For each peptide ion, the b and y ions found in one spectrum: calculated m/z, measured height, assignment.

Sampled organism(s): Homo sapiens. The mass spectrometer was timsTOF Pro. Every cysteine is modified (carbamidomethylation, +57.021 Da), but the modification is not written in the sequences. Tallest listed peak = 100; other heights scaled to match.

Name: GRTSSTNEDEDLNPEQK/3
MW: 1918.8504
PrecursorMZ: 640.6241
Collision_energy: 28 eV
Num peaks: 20
275.171 45 y2
352.670 53 b7++
402.210 79 b4
404.214 47 y3
417.191 72 b8++
474.704 66 b9++
489.242 56 b5
501.267 85 y4
590.289 70 b6
596.739 50 b11++
615.310 38 y5
653.281 72 b12++
704.332 98 b7
728.394 72 y6
833.375 62 b8
843.421 100 y7
887.380 18 b16++
948.402 58 b9
972.463 39 y8
1087.490 46 y9

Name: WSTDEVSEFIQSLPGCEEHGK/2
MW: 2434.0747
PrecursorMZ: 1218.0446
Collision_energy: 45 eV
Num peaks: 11
341.193 49 y3
599.278 100 y5
619.236 63 b5
759.309 59 y6
805.336 70 b7
913.383 78 y8
934.379 68 b8
1026.467 69 y9
1113.499 44 y10
1194.531 58 b10
1619.759 10 b14

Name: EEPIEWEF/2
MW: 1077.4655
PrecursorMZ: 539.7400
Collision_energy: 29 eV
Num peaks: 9
259.092 100 b2
295.129 42 y2
356.145 71 b3
469.229 48 b4
481.208 67 y3
598.272 75 b5
610.251 84 y4
784.351 46 b6
913.394 9 b7

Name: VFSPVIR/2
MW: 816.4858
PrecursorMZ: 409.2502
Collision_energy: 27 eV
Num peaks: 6
247.144 30 b2
288.203 51 y2
387.271 33 y3
484.324 73 y4
571.356 100 y5
718.425 42 y6

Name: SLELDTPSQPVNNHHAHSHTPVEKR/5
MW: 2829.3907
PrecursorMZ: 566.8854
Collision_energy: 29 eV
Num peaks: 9
303.214 62 y2
330.166 46 b3
531.325 42 y4
558.277 73 b5
581.310 100 y10++
628.378 68 y5
659.325 50 b6
729.425 41 y6
843.409 42 b8

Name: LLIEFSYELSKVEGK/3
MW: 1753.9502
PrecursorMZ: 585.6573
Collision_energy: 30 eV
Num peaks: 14
227.175 89 b2
333.177 50 y3
432.245 63 y4
526.785 63 y9++
560.340 98 y5
643.835 61 y11++
647.372 88 y6
708.356 61 y12++
760.456 45 y7
764.898 81 y13++
821.440 100 y14++
889.499 78 y8
1052.562 19 y9
1286.663 44 y11

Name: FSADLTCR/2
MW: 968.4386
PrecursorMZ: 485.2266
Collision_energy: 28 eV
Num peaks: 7
335.150 25 y2
421.172 19 b4
436.197 30 y3
549.281 39 y4
664.308 44 y5
735.345 100 y6
822.377 71 y7

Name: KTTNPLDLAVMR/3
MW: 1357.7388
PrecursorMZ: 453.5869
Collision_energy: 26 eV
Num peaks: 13
203.118 26 y3++
306.159 13 y2
331.198 17 b3
405.228 33 y3
445.241 57 b4
476.265 100 y4
542.293 23 b5
589.349 57 y5
655.377 19 b6
704.376 46 y6
770.404 21 b7
817.460 8 y7
914.513 15 y8

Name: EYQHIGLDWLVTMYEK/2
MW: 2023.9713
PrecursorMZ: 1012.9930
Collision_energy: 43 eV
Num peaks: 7
439.219 100 y3
558.231 100 b4
671.307 17 y5
671.315 75 b5
1184.566 22 y9
1354.671 19 y11
1354.679 68 b11

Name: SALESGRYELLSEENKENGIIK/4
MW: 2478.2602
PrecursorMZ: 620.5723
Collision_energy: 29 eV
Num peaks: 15
260.197 39 y2
272.160 51 b3
401.203 27 b4
458.267 45 y8++
544.345 57 y5
610.320 41 b11++
630.825 53 y11++
673.388 70 y6
687.367 57 y12++
801.483 100 y7
915.526 16 y8
968.013 59 y16++
1044.568 31 y9
1219.632 30 b11
1260.643 33 y11

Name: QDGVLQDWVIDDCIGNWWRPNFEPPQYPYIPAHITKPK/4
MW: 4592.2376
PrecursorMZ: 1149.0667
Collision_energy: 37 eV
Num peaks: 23
244.166 62 y2
372.261 43 y3
400.183 62 b4
473.308 59 y4
513.267 24 b5
586.392 43 y5
632.874 54 y11++
641.325 55 b6
714.406 100 y12++
723.451 26 y6
756.352 55 b7
826.962 80 y14++
875.488 85 y15++
891.541 61 y8
940.009 47 y16++
942.432 45 b8
1004.625 43 y9
1041.500 18 b9
1119.091 85 y19++
1154.584 38 b10
1167.688 8 y10
1264.741 70 y11
1269.611 53 b11